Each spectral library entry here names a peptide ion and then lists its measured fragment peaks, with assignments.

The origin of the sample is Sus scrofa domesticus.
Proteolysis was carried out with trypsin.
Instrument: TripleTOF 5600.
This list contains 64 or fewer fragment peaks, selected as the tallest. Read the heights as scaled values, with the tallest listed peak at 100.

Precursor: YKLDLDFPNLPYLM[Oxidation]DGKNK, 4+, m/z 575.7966
	120.081|20% imm(F)
	129.101|10% y1-H2O
	136.076|4% imm(Y)
	200.141|4%
	212.103|23% int PN
	229.122|6%
	233.128|14% int PY-CO
	261.124|14% int PY
	261.162|6%
	280.166|5%
	283.137|4%
	292.168|7% b2
	325.187|16% int PNL
	344.148|7% int DLD
	361.188|6% y9+++
	374.211|8% int LPY
	377.208|4%
	405.252|5% b3
	446.272|13% y4
	457.229|8% int LDLD
	491.214|4% int DLDF
	498.266|5%
	509.273|7%
	520.275|7% b4
	521.243|4% int PYLM[Oxidation]
	561.298|24% y5
	568.278|5%
	572.277|4%
	585.313|10%
	613.318|4%
	633.365|6% b5
	636.273|7% int PYLM[Oxidation]D
	644.345|6%
	667.350|4%
	671.368|4%
	698.377|4%
	708.336|17% y6
	730.377|5% b6-H2O
	732.378|5%
	748.388|60% b6
	757.419|9% y7-CH4SO
	760.382|4%
	776.905|4% y13++
	782.375|6%
	821.407|15% y7
	845.450|4%
	867.470|6%
	877.444|7% b7-H2O
	895.456|49% b7
	895.465|5%
	920.481|6% y8-CH4SO
	984.480|10% y8
	984.494|4%
	1017.538|12% y9-CH4SO
	1063.515|4%
	1063.526|4% y9-H2O
	1081.535|100% y9
	1106.552|27% b9
	1194.620|10% y10
	1194.634|4%
	1308.662|7% y11
	1388.700|8% y12-NH3
	1405.719|19% y12
	1405.726|34%
How sure: almost certain, 99%

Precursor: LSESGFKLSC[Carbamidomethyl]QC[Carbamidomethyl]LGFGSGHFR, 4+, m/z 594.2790
	120.080|7% imm(F)
	147.066|3%
	149.041|4%
	183.113|3% b2-H2O
	189.090|3%
	199.072|3%
	201.121|7% b2
	207.030|3%
	217.083|4%
	221.081|16%
	222.082|15%
	267.002|19%
	267.999|10%
	281.053|11%
	282.053|13%
	312.152|6% b3-H2O
	355.066|52%
	356.071|100%
	400.985|10%
	401.983|11%
	416.050|6%
	442.212|4% y3-NH3
	471.188|4%
	480.216|4%
	516.274|10% y4
	522.294|4%
	560.350|4%
	569.263|4% y10++
	643.289|4% y6-NH3
	644.334|4%
	660.326|16% y6
	682.323|4% y18+++
	717.337|9%
	725.678|6%
	804.442|7%
	807.391|11% y7
	821.467|4%
	823.445|4%
	864.409|41% y8
	877.426|4% y15++
	948.494|4%
	949.435|3% b18-H2O++
	958.481|4%
	977.487|13% y9
	979.441|3%
	1003.539|3%
	1037.460|3%
	1068.468|3%
	1125.515|3%
	1137.492|4%
	1137.546|3% y10
	1167.494|3%
	1179.478|1%
	1179.531|1%
	1203.621|3%
	1284.543|4%
	1370.258|1%
	1495.647|1% y13-NH3
	2261.054|10% y20
How sure: highly likely, 90%

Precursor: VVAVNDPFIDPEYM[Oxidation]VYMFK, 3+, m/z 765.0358
	120.082|9% imm(F)
	129.104|9% y1-H2O
	199.108|7%
	199.147|9% b2
	199.185|20%
	217.136|8%
	227.104|7%
	227.176|23%
	245.127|10%
	270.178|13% b3
	284.125|19%
	294.180|8% y2
	302.134|9%
	328.190|9%
	342.133|11%
	369.254|9% b4
	383.194|7%
	390.167|11% int PEY
	400.180|13% int AVND
	409.220|18%
	415.220|11%
	425.222|11% y3
	473.245|23%
	528.312|7%
	537.210|8%
	546.780|7%
	573.257|7%
	580.291|17%
	588.278|23% y4
	598.317|22% b6
	612.278|36% y9++
	621.304|15%
	644.305|9%
	669.799|9% y10++
	729.379|7%
	757.407|8%
	768.376|21%
	770.400|7%
	776.900|11%
	799.349|9%
	833.444|29%
	834.389|14% y6
	842.438|20% b8
	867.428|15%
	882.982|11%
	933.466|15%
	955.530|8% b9
	984.017|29%
	984.506|28%
	997.460|30% y7
	1013.571|7%
	1062.487|9%
	1070.548|10% b10
	1092.554|100%
	1108.506|7% y8-H2O
	1126.494|9% y8
	1159.558|33%
	1220.635|11%
	1223.541|47% y9
	1338.580|27% y10
	1424.733|16%
	1424.738|15%
	1851.980|13%
	2066.070|33%
How sure: almost certain, 99%

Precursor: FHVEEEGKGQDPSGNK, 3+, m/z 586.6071
	129.102|14% y1-H2O
	130.085|3% y1-NH3
	185.092|2% int PS
	186.119|2%
	201.123|2% int VE-CO
	209.142|6%
	212.117|6%
	226.121|5%
	229.118|3% int VE
	240.133|5%
	241.083|3%
	257.140|17% a2
	261.153|6% y2
	268.107|14%
	285.135|44% b2
	318.181|3% y3
	338.189|5%
	356.156|3% int PSGN
	357.141|6% int DPSG
	358.164|3%
	366.182|5%
	384.200|15% b3
	437.245|5%
	485.207|3%
	502.261|42% y5
	503.277|3%
	552.257|3%
	580.603|6% prec-H2O+++
	580.952|8%
	628.781|12% b11++
	687.809|15% y13++
	737.346|38% y14++
	767.336|3%
	771.330|10% b6
	802.369|21% y8
	819.404|3%
	828.344|5% b7
	845.392|2%
	855.344|6%
	873.376|2%
	896.488|2%
	915.366|4%
	956.435|3% b8
	972.428|5%
	987.450|3%
	1072.473|2%
	1116.530|2% y11
	1116.592|1%
	1245.532|2%
	1256.574|2% b11
	1369.592|2%
	1373.543|1%
	1610.751|10% y15
	1757.817|100% prec
How sure: almost certain, 99%